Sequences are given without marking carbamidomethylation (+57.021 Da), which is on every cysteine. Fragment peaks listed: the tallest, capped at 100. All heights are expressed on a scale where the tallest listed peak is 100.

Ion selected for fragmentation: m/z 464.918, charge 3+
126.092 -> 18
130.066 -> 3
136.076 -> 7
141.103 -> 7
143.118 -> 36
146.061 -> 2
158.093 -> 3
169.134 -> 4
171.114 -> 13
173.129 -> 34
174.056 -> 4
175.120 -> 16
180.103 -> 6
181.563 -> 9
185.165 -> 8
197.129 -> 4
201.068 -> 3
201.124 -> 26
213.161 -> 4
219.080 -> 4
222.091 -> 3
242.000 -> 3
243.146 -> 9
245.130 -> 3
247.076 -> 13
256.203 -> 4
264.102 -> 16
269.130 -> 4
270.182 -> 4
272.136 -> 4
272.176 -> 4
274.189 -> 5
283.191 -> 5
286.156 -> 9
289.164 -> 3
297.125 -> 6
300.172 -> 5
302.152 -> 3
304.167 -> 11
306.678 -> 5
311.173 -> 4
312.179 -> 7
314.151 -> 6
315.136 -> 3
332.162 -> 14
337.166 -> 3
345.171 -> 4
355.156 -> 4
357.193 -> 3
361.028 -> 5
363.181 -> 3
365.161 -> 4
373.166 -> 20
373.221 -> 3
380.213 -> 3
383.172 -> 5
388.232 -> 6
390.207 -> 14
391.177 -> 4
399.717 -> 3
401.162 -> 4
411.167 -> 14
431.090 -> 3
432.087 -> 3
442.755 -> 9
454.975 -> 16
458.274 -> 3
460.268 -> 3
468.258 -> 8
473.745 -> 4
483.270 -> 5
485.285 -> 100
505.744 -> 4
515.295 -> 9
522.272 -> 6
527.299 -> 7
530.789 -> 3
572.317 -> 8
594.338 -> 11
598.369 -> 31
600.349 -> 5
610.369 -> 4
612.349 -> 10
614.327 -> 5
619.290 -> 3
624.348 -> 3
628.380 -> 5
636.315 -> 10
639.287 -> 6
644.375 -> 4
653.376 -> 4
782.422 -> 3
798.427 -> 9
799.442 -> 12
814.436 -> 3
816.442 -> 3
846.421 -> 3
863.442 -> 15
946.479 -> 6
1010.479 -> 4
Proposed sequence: AVVLM(+15.99)GK(+42.01)NTM(+15.99)VR
Probability: 90%
PTMs: oxidation on M5, acetylation on K7 and oxidation on M10 | Chemical formula: C58H105N17O18S2 | Theoretical neutral mass: 1391.7265 Da | Explained intensity: 21% | Backbone bonds with an ion: 8 of 11 | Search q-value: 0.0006 | Species: Saccharomyces cerevisiae
Marked peaks: 143.118 a2; 126.092 imm. K(ac)-NH3; 175.120 y1; 863.442 y7; 171.114 b2; 799.442 y7-CH4SO; 636.315 y5; 572.317 y5-CH4SO; 946.479 y8-CH4SO; 522.272 y4; 274.189 y2; 505.744 y8++; 270.182 b3; 473.745 y8-CH4SO++; 1010.479 y8; 619.290 y5-NH3; 158.093 y1-NH3; 458.274 y4-CH4SO; 846.421 y7-NH3

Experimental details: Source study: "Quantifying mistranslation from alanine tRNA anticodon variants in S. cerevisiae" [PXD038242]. Sample organism: Saccharomyces cerevisiae. Sample conditions: material: cells; medium: medium lacking leucine and uracil. Digestion: trypsin. Setup: Orbitrap Eclipse, HCD.